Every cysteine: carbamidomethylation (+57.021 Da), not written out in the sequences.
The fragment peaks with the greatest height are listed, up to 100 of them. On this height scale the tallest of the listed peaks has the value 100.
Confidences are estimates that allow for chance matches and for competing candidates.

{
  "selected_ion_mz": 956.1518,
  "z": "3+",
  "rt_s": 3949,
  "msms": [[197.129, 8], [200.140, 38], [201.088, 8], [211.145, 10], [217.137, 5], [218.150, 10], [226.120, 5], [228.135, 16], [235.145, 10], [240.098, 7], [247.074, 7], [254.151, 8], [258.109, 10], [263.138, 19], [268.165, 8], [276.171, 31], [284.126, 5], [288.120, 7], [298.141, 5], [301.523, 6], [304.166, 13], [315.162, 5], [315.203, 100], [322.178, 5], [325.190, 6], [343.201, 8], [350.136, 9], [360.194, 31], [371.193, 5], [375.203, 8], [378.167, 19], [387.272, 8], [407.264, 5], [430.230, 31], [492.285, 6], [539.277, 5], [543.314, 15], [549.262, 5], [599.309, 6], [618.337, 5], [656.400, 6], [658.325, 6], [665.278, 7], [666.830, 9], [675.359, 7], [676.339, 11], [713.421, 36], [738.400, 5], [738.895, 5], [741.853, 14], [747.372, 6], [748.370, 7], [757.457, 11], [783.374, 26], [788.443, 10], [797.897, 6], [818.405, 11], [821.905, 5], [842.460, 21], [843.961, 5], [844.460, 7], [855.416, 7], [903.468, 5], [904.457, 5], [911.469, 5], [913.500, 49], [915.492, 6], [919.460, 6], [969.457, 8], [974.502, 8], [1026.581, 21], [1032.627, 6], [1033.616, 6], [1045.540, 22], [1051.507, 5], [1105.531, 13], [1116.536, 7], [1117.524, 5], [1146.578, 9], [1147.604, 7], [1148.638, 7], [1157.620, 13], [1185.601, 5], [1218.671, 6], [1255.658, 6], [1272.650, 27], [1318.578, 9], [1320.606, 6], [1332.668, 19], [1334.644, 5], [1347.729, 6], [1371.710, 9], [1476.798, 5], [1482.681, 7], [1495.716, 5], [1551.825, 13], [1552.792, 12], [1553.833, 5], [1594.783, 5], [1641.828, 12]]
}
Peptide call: NLPVGHGLN(deam)AATGEYVDMIAEGIIDPAK, secure
Monoisotopic mass: 2865.4219 Da; Backbone bonds with an ion: 22 of 27; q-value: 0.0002; Taxon: Streptomyces peucetius
Peak assignments: 197.13 is internal-PV, 200.14 is a2, 201.09 is internal-AE, 211.15 is internal-LP, 218.15 is y2, 228.14 is b2, 235.15 is internal-YV-CO, 247.07 is internal-DM, 254.15 is internal-PVG, 258.11 is internal-N(deam)AA, 263.14 is internal-YV, 284.13 is internal-DPA, 288.12 is internal-TGE, 315.20 is y3, 325.19 is b3, 350.14 is internal-GEY, 371.19 is internal-LN(deam)AA, 378.17 is internal-YVD, 430.23 is y4, 543.31 is y5, 618.34 is b6, 656.40 is y6, 658.33 is b7-NH3, 666.83 is b14^2, 675.36 is b7, 713.42 is y7, 748.37 is b15^2, 788.44 is b8, 797.90 is b16^2, 842.46 is y8, 855.42 is b17^2, 903.47 is b9, 913.50 is y9, 974.50 is b10, 1026.58 is y10, 1045.54 is b11, 1116.54 is y22-NH3^2, 1146.58 is b12, 1157.62 is y11, 1185.60 is b13-H2O, 1272.65 is y12, 1332.67 is b14, 1371.71 is y13, 1495.72 is b15, 1594.78 is b16

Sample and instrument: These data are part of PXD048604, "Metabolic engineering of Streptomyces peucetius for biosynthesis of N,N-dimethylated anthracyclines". Source organism: Streptomyces peucetius subsp. caesius. Enzymatic digestion was performed using trypsin. Fragmentation by HCD; spectra measured on Q Exactive HF.